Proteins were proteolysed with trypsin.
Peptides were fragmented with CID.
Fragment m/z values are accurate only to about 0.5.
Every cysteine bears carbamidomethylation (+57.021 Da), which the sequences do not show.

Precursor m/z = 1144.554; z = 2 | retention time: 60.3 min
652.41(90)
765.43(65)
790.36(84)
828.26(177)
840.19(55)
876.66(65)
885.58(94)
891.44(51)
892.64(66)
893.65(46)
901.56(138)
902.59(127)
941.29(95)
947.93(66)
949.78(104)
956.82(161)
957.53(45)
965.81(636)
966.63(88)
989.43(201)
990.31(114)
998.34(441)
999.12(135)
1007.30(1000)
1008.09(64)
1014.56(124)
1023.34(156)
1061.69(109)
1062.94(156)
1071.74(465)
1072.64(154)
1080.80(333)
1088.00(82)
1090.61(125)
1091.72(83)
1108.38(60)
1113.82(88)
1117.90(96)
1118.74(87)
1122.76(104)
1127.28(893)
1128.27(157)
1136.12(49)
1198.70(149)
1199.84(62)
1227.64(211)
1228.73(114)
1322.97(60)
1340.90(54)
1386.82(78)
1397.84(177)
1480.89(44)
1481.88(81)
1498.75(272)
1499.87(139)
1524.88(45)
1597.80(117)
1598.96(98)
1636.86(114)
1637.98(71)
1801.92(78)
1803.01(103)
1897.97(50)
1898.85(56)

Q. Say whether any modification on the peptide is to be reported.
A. No.

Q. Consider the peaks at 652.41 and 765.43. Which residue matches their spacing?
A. Gap: 113.02 | Match: leucine or isoleucine (L/I) | Residue mass: 113.08

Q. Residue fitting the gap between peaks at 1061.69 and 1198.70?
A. It works out to 137.01, which fits histidine (H) (residue mass 137.06).

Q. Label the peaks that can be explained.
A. 652.41 [y5]; 765.43 [y6]; 790.36 [b7]; 885.58 [y7-NH3]; 891.44 [b8]; 892.64 [y16-H2O++]; 901.56 [y16++]; 949.78 [b17++]; 965.81 [y17++]; 989.43 [y8]; 990.31 [y8 isotope]; 1007.30 [b18++]; 1023.34 [y18++]; 1061.69 [b10]; 1071.74 [b19++]; 1090.61 [y9]; 1091.72 [y9 isotope]; 1198.70 [b11]; 1199.84 [b11 isotope]; 1227.64 [y10]; 1228.73 [y10 isotope]; 1340.90 [y11]; 1386.82 [b13]; 1397.84 [y12]; 1480.89 [y13-H2O]; 1498.75 [y13]; 1499.87 [y13 isotope]; 1597.80 [y14]; 1598.96 [y14 isotope]; 1636.86 [b15]; 1637.98 [b15 isotope]; 1801.92 [y16]; 1803.01 [y16 isotope]; 1897.97 [b17]; 1898.85 [b17 isotope]

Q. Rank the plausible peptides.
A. NEDKGFVTGLHTSHLNFDEK
Conf.: 0.99